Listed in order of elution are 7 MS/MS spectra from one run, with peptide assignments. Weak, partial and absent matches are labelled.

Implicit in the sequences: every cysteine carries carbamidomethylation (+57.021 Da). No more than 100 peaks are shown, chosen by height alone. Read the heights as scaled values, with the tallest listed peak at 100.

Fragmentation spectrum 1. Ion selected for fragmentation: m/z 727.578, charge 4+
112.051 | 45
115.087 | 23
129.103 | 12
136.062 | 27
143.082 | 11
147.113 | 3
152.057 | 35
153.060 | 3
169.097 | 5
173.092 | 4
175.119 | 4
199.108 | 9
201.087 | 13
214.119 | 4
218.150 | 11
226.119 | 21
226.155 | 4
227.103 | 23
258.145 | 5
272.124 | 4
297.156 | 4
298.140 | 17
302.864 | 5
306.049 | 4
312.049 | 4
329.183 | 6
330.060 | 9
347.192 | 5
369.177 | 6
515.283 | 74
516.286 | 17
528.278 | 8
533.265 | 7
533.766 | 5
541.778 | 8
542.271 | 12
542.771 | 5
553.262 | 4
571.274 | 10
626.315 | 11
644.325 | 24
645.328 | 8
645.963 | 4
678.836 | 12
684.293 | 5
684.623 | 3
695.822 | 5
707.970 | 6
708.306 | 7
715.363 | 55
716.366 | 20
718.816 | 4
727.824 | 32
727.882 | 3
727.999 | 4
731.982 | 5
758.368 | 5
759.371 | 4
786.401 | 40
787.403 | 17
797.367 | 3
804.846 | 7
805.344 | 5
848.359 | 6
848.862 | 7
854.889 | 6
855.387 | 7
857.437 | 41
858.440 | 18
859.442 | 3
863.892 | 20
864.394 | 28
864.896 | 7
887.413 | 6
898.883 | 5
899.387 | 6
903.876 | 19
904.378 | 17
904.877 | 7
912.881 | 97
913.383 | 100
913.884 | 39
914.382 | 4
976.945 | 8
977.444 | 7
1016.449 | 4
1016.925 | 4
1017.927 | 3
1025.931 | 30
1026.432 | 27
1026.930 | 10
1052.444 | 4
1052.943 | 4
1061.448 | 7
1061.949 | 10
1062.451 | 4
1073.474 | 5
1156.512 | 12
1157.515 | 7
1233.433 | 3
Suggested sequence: KAEGAATEEEGTPKES[+79.9663]EPQ[+0.9840]AAAEPAEAK
Probability: 0.90
Precursor neutral mass: 2906.283 Da
Stretches of unproven order: K1-E3, G4-A6, T7-E8, T12-S16, P18-Q19, P24-A25
Peak assignments:
  115.09 int. AA-28
  129.10 y1-18
  143.08 int. AA
  147.11 y1
  169.10 int. PA
  173.09 int. AT
  199.11 int. TP
  201.09 int. AE
  214.12 int. AAA
  218.15 y2
  226.16 int. PK
  227.10 int. EP
  258.15 y5(2+)
  272.12 int. Q[+0.9840]AA
  298.14 int. PQ[+0.9840]A
  329.18 b3
  347.19 y3
  369.18 b4-17
  515.28 y5
  516.29 y5 M+1
  528.28 b6
  533.27 y11-18(2+)
  533.77 y11-18(2+) M+1
  542.27 y11(2+)
  542.77 y11(2+) M+1
  626.32 y6-18
  644.33 y6
  645.33 y6 M+1
  684.29 b19(3+)
  684.62 b19(3+) M+1
  707.97 b20(3+)
  708.31 b20(3+) M+1
  715.36 y7
  716.37 y7 M+1
  758.37 b8
  759.37 b8 M+1
  786.40 y8
  787.40 y8 M+1
  848.36 b16(2+)
  848.86 b16(2+) M+1
  857.44 y9
  858.44 y9 M+1
  859.44 y9 M+2
  863.89 b17-98(2+)
  864.39 b17-98(2+) M+1
  864.90 b17-98(2+) M+2
  887.41 b9
  903.88 b17-18(2+)
  904.38 b17-18(2+) M+1
  904.88 b17-18(2+) M+2
  912.88 b17(2+)
  913.38 b17(2+) M+1
  913.88 b17(2+) M+2
  914.38 b17(2+) M+3
  976.95 b19-98(2+)
  977.44 b19-98(2+) M+1
  1016.45 b10
  1016.93 b19-18(2+)
  1025.93 b19(2+)
  1026.43 b19(2+) M+1
  1026.93 b19(2+) M+2
  1052.44 b20-18(2+)
  1052.94 b20-18(2+) M+1
  1061.45 b20(2+)
  1061.95 b20(2+) M+1
  1062.45 b20(2+) M+2
  1073.47 b11
  1156.51 b12-18
  1157.52 b12-18 M+1

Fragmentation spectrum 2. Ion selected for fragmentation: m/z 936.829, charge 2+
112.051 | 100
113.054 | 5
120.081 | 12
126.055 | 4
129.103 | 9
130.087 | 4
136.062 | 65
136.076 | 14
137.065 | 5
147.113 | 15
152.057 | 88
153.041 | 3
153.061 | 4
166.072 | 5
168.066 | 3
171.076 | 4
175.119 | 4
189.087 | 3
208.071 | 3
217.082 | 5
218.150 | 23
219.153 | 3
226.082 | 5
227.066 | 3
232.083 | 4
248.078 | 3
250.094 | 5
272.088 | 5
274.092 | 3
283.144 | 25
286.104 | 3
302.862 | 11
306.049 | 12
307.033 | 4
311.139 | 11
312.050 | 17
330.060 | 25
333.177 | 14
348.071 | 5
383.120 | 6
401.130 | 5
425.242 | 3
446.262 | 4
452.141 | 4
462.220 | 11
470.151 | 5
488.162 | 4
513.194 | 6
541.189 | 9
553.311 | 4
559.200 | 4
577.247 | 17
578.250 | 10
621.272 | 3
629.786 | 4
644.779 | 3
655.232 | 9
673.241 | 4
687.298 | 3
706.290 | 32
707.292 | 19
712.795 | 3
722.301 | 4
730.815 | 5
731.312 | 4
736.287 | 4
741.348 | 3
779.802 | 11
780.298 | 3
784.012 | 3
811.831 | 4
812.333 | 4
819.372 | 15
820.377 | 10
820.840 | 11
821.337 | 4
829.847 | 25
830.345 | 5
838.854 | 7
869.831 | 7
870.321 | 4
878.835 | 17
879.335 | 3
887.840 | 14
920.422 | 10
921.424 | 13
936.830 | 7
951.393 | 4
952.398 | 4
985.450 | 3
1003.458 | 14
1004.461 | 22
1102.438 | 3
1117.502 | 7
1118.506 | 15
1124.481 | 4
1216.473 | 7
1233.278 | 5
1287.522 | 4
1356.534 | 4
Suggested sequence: ESS[+79.9663]DSANT[+79.9663]TIEDEDAK picked at isotope +1
Probability: 0.50
Close rivals: ESSDS[+79.9663]ANT[+79.9663]TIEDEDAK picked at isotope +1 0.40
Localization is not certain.
Precursor neutral mass: 1871.643 Da (M+1 peak)
Peak assignments (first sequence):
  129.10 y1-18
  130.09 y1-17
  147.11 y1
  189.09 a2
  217.08 b2
  218.15 y2
  219.15 y2 M+1
  286.10 b3-98
  333.18 y3
  401.13 b4-98
  462.22 y4
  488.16 b5-98
  559.20 b6-98
  577.25 y5
  578.25 y5 M+1
  673.24 b7-98
  706.29 y6
  707.29 y6 M+1
  819.37 y7
  820.38 y7 M+1
  920.42 y8
  921.42 y8 M+1
  1003.46 y9-98
  1004.46 y9-98 M+1
  1117.50 y10-98
  1118.51 y10-98 M+1
  1356.53 y12-17

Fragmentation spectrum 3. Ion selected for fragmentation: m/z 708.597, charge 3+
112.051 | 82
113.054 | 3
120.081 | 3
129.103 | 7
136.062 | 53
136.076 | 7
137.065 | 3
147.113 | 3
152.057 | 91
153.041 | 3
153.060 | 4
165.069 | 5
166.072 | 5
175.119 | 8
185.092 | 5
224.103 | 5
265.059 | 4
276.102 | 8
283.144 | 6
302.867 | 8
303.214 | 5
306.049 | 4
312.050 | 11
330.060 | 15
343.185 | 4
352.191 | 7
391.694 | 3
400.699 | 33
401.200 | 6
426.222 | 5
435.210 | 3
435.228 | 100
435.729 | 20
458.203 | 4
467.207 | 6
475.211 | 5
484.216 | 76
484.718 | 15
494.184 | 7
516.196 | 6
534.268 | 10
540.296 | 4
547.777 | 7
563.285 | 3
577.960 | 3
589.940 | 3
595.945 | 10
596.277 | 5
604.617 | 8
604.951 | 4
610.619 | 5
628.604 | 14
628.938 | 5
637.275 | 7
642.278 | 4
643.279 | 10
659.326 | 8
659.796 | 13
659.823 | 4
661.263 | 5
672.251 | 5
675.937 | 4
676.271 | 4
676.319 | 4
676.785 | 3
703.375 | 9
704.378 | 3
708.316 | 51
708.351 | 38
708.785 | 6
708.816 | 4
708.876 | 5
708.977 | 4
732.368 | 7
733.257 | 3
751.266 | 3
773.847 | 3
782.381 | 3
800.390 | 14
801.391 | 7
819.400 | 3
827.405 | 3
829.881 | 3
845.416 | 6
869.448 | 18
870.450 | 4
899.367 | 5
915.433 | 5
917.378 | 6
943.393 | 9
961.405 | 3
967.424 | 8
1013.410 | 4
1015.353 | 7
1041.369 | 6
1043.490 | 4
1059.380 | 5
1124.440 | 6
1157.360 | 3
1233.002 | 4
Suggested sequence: T[+79.9663]SSKES[+79.9663]S[+79.9663]PIPS[+79.9663]PTSDRK
Probability: 0.20
Close rivals: T[+79.9663]S[+79.9663]S[+79.9663]KESSPIPS[+79.9663]PTSDRK 0.15; TS[+79.9663]SKES[+79.9663]S[+79.9663]PIPS[+79.9663]PTSDRK 0.10; T[+79.9663]S[+79.9663]SKESS[+79.9663]PIPS[+79.9663]PTSDRK 0.10
Localization is not certain.
Precursor neutral mass: 2122.769 Da
Peak assignments (first sequence):
  129.10 y1-18
  147.11 y1
  303.21 y2
  343.19 y6-18(2+)
  352.19 y6(2+)
  435.23 y8-98(2+)
  435.73 y8-98(2+) M+1
  475.21 y8-18(2+)
  484.22 y8(2+)
  484.72 y8(2+) M+1
  540.30 y10-98(2+)
  675.94 precursor-98(3+)
  676.27 precursor-98(3+) M+1
  703.38 y6
  704.38 y6 M+1
  869.45 y8-98
  870.45 y8-98 M+1
  967.42 y8
  1059.38 b9-98
  1157.36 b9

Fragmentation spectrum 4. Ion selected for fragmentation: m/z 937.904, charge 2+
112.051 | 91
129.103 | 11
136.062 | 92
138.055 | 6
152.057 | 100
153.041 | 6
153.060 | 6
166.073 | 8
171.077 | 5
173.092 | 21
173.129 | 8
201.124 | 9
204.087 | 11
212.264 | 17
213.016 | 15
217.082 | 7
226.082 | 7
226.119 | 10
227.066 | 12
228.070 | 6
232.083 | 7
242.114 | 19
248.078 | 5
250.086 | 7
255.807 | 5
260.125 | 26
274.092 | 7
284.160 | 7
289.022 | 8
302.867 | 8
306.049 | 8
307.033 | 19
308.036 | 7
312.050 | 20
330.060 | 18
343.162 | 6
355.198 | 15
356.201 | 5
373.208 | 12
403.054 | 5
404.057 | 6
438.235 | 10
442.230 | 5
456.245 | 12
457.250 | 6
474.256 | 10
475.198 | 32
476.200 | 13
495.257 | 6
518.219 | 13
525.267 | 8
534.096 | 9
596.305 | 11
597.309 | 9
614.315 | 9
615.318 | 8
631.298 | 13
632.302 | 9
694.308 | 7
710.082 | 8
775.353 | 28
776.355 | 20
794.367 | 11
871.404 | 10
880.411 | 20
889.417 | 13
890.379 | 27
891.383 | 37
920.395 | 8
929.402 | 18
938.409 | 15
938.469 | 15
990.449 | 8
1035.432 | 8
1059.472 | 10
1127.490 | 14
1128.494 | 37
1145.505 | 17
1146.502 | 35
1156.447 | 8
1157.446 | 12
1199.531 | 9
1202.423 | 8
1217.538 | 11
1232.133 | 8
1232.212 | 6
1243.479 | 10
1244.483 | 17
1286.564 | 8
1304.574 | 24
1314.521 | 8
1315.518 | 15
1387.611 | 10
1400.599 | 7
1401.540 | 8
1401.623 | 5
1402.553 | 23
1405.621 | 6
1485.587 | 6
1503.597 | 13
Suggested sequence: TASLTSASS[+79.9663]VDGSRPQAC
Probability: 0.98
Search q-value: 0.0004
Precursor neutral mass: 1873.793 Da
Stretches of unproven order: T1-A2, S9-V10, G12-S13, P15-Q16, A17-C18
Peak assignments:
  173.09 b2
  242.11 b3-18
  250.09 y2
  260.13 b3
  355.20 b4-18
  356.20 b4-18 M+1
  373.21 b4
  456.25 b5-18
  457.25 b5-18 M+1
  474.26 b5
  475.20 y4
  476.20 y4 M+1
  614.32 b7-18
  631.30 y5
  632.30 y5 M+1
  775.35 y7
  776.36 y7 M+1
  890.38 y8
  1145.51 y11-98
  1156.45 y10
  1243.48 y11
  1314.52 y12
  1400.60 b14
  1401.54 y13

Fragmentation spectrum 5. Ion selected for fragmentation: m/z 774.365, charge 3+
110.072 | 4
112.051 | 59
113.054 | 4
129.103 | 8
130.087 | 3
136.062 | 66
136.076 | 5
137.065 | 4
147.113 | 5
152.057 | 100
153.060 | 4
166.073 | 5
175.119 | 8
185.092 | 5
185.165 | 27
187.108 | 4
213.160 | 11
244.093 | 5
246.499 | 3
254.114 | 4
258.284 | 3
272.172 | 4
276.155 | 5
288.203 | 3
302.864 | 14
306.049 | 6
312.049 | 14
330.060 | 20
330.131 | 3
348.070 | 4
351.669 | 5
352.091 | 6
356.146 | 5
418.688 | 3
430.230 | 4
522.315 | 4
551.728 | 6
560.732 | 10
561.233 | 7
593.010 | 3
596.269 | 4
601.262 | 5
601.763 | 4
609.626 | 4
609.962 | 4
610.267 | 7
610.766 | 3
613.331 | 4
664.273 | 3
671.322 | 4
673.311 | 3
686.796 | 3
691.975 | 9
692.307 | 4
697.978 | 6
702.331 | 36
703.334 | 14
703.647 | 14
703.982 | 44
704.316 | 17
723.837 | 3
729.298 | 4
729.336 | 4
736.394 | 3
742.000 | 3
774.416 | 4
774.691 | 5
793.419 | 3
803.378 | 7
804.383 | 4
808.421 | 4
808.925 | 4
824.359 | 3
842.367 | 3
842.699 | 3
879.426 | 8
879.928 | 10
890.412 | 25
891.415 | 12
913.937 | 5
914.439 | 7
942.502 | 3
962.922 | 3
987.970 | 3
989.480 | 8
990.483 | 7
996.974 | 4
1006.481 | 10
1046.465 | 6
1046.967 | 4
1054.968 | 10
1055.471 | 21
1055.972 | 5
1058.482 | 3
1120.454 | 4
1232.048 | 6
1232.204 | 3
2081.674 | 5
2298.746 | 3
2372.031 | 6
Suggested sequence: IVPSS[+79.9663]PSKTPEEVSTPAEEEK
Probability: 0.80
Close rivals: IVPSSPSKT[+79.9663]PEEVSTPAEEEK 0.10
Localization is not certain.
Precursor neutral mass: 2320.073 Da
Peak assignments (first sequence):
  129.10 y1-18
  130.09 y1-17
  147.11 y1
  185.17 a2
  213.16 b2
  276.16 y2
  351.67 y6(2+)
  702.33 y6
  703.33 y6 M+1
  703.65 y19(3+)
  803.38 y7
  804.38 y7 M+1
  879.43 y16(2+)
  879.93 y16(2+) M+1
  890.41 y8
  891.42 y8 M+1
  913.94 y17-98(2+)
  914.44 y17-98(2+) M+1
  962.92 y17(2+)
  989.48 y9
  990.48 y9 M+1
  1054.97 y19(2+)
  1055.47 y19(2+) M+1
  1055.97 y19(2+) M+2

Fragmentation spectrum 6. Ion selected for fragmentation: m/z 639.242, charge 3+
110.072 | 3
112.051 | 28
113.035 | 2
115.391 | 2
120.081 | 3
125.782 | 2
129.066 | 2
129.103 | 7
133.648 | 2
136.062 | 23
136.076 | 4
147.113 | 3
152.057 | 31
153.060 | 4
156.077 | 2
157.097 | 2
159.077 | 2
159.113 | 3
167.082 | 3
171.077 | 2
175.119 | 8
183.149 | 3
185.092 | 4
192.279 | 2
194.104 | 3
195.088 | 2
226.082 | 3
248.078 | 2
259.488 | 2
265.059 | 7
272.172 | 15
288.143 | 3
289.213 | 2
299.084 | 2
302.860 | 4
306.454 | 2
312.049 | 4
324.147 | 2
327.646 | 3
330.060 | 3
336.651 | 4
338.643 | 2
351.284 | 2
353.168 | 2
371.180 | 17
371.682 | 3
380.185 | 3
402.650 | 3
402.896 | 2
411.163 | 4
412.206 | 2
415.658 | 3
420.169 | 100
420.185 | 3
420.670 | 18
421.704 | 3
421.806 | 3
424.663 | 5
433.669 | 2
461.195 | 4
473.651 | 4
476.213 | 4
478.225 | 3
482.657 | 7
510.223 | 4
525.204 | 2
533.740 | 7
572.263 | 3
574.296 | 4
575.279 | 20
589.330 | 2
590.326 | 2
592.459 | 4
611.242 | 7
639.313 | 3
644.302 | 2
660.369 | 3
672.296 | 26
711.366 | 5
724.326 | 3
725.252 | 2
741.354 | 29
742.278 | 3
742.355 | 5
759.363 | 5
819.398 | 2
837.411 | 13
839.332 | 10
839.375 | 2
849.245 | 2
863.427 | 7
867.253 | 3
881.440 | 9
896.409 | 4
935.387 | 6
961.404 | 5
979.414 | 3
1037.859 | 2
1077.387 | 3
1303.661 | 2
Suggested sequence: TS[+79.9663]SKESS[+79.9663]PIPS[+79.9663]PTSDR
Probability: 0.25
Close rivals: T[+79.9663]SSKESS[+79.9663]PIPS[+79.9663]PTSDR 0.15; T[+79.9663]SSKES[+79.9663]SPIPS[+79.9663]PTSDR 0.10; TS[+79.9663]SKES[+79.9663]SPIPS[+79.9663]PTSDR 0.10
Localization is not certain.
Precursor neutral mass: 1914.704 Da
Peak assignments (first sequence):
  171.08 b2-98
  175.12 y1
  288.14 y5(2+)
  371.18 y7-98(2+)
  371.68 y7-98(2+) M+1
  411.16 y7-18(2+)
  420.17 y7(2+)
  420.67 y7(2+) M+1
  433.67 b8-98(2+)
  461.20 y4-17
  473.65 b8-18(2+)
  478.23 y4
  482.66 b8(2+)
  575.28 y5
  644.30 y6-98
  725.25 y6-17
  741.35 y7-98
  742.28 y6
  742.36 y7-98 M+1
  839.33 y7
  849.25 b7-18
  867.25 b7
  935.39 y8-17
  979.41 b9-98
  1077.39 b9

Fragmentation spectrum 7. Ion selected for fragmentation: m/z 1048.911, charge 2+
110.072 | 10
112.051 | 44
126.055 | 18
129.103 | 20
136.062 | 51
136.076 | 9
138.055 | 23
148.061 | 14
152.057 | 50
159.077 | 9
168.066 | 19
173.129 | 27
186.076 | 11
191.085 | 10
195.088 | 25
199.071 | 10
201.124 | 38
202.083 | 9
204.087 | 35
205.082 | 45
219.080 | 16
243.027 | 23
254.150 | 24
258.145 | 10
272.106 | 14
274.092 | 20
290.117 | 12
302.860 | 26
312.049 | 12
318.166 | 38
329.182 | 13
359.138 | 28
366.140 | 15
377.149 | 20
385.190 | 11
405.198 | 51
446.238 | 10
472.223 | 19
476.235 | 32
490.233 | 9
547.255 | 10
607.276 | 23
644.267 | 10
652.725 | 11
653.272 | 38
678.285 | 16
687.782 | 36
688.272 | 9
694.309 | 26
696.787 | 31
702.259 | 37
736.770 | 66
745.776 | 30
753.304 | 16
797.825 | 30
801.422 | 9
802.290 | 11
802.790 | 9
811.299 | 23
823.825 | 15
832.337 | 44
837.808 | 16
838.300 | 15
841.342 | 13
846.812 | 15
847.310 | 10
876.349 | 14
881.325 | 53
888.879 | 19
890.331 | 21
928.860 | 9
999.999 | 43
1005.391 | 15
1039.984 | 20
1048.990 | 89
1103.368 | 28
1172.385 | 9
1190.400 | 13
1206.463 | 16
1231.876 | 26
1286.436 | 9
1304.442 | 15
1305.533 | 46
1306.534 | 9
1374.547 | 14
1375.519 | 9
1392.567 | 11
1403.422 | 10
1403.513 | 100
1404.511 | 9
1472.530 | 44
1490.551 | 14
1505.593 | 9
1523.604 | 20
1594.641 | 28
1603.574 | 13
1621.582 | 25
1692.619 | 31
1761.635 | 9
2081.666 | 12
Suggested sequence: GHPQEES[+79.9663]EESNVSMASLGE
Probability: 0.99
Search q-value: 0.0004
Precursor neutral mass: 2095.807 Da
Stretches of unproven order: G1-H2, P3-E6, S7-E9
Peak assignments:
  110.07 H immonium
  148.06 y1
  159.08 int. AS
  173.13 int. SL-28
  191.09 int. SM-28
  195.09 b2
  201.12 int. SL
  202.08 int. SN
  205.08 y2
  219.08 int. SM
  258.15 int. SLG
  272.11 int. SMA-18
  290.12 int. SMA
  318.17 y3
  329.18 int. ASLG
  377.15 int. SMAS
  405.20 y4
  476.24 y5
  607.28 y6
  652.73 b11(2+)
  653.27 b12-98(2+)
  678.29 b6
  694.31 y7
  696.79 b13-98(2+)
  702.26 b12(2+)
  736.77 b13-18(2+)
  745.78 b13(2+)
  797.83 b15-98(2+)
  802.29 b14-18(2+)
  802.79 b14-18(2+) M+1
  811.30 b14(2+)
  837.81 b15-18(2+)
  841.34 b16-98(2+)
  846.81 b15(2+)
  847.31 b15(2+) M+1
  876.35 b8-98
  881.33 b16-18(2+)
  890.33 b16(2+)
  1005.39 b9-98
  1103.37 b9
  1172.39 b10-18
  1190.40 b10
  1206.46 b11-98
  1286.44 b11-18
  1304.44 b11
  1305.53 b12-98
  1306.53 b12-98 M+1
  1375.52 a12
  1392.57 b13-98
  1403.51 b12
  1404.51 b12 M+1
  1472.53 b13-18
  1490.55 b13
  1523.60 b14-98
  1594.64 b15-98
  1603.57 b14-18
  1621.58 b14
  1692.62 b15
  1761.64 b16-18

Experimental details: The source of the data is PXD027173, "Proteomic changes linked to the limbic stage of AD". Sample from Homo sapiens. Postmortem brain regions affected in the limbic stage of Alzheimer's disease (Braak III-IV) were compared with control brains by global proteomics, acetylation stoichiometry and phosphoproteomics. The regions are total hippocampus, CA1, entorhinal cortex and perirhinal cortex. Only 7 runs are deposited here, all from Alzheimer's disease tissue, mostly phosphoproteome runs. Conditions of this sample: material: brain tissue, entorhinal cortex; clinical group: Alzheimer's disease (Braak stage III-IV); extract: Fe(III)-IMAC phosphopeptide enrichment. Digestion of the proteins employed trypsin. Data were collected with HCD fragmentation on Q Exactive HF.